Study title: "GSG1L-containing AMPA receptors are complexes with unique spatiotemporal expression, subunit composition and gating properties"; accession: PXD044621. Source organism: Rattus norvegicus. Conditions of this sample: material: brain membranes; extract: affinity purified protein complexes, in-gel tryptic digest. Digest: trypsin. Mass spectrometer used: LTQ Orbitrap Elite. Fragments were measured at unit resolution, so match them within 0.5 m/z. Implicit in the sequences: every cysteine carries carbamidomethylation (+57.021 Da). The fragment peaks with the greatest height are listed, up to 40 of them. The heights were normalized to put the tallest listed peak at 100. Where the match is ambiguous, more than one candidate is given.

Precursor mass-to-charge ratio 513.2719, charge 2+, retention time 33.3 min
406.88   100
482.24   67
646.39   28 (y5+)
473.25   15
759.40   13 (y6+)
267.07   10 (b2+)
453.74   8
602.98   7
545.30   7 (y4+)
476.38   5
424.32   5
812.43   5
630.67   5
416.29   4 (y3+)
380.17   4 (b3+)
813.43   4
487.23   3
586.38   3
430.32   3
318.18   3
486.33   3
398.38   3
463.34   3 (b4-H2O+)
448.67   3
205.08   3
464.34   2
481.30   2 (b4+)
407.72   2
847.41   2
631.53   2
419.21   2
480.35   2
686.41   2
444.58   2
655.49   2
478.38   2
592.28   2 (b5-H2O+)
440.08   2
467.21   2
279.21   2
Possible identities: {"(+27.99)-THLTELQR": 0.80, "T(+27.99)HLTELQR": 0.05}
Too few site-determining ions to place the modification firmly.
Neutral mass: 1024.529 Da